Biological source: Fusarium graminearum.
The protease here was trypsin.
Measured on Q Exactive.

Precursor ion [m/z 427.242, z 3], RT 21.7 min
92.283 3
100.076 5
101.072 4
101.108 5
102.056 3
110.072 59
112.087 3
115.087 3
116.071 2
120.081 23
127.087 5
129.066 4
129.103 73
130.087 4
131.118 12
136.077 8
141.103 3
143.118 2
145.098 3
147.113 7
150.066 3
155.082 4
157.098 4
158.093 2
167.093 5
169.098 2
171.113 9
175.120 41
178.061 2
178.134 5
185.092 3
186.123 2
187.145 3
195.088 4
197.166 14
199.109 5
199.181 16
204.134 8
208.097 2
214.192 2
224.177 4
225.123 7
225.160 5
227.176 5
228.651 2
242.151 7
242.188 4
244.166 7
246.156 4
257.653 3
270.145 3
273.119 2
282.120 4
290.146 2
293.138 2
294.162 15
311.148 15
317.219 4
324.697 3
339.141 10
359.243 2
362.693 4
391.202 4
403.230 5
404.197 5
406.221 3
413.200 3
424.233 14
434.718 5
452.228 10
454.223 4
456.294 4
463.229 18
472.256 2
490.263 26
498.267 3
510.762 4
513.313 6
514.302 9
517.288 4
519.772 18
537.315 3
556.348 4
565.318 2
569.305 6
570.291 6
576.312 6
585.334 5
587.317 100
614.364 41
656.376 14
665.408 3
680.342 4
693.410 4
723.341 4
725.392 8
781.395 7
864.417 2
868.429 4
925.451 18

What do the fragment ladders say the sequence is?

Converting the precursor at m/z 427.242 (3+) to neutral mass gives 1278.704 Da.

y ladder from the C-terminus, baseline water + proton = 19.018:
y1 175.120: +156.102 = R
y2 290.146: +115.026 = D
y3 403.230: +113.084 = L/I
y4 490.263: +87.033 = S
y5 587.317: +97.054 = P
y7 781.395: +194.078 = a gap that may be G + H (this step gives no order)
y8 868.429: +87.034 = S
y9 925.451: +57.022 = G
Delta mass, final y ion to intact peptide (MH+): 354.26 = a gap, left open

From a start of one proton (1.007), the b ions read from the N-terminal end:
b2 242.188: +241.181 = a gap that may be K + L/I (this step gives no order)
b(n) 556.348: +314.160 = a gap that may be K + W (this step gives no order)
b(n) 693.410: +137.062 = H

b 242.188 plus y 925.451 differs from the neutral mass plus two protons by 113.08 = L/I
b 556.348 plus y 781.395 differs from the neutral mass plus two protons by 57.02 = G

These singly charged ions give only part of the sequence: <241.181>LGSGHPSLDR. L stands for leucine or isoleucine, which have the same mass.

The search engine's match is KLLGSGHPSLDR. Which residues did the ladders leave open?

The gap of 241.181 is KL, calculated 241.179.
Peptide mass: 1278.704 Da (calculated).

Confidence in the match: near certain, 99%
Explained peaks:
* 175.120 = y1+
* 290.146 = y2+
* 403.230 = y3+
* 490.263 = y4+
* 587.317 = y5+
* 294.162 = y5++
* 362.693 = y6++
* 781.395 = y7+
* 391.202 = y7++
* 868.429 = y8+
* 434.718 = y8++
* 925.451 = y9+
* 463.229 = y9++
* 519.772 = y10++
* 576.312 = y11++
* 242.188 = b2+
* 556.348 = b6+
* 693.410 = b7+
* 158.093 = y1-NH3+
* 273.119 = y2-NH3+
* 472.256 = y4-H2O+
* 569.305 = y5-H2O+
* 570.291 = y5-NH3+
* 454.223 = y9-H2O++
* 510.762 = y10-H2O++
* 224.177 = b2-H2O+
* 225.160 = b2-NH3+
* 101.108 = a1+
* 214.192 = a2+
* 665.408 = a7+
* 143.118 = LG-CO internal
* 157.098 = PS-CO internal
* 167.093 = GH-CO internal
* 171.113 = LG internal
* 185.092 = PS internal
* 195.088 = GH internal
* 199.181 = LL-CO internal
* 227.176 = LL internal
* 282.120 = SGH internal
* 339.141 = GSGH internal
* 110.072 = Imm-H
* 112.087 = Imm-R-NH3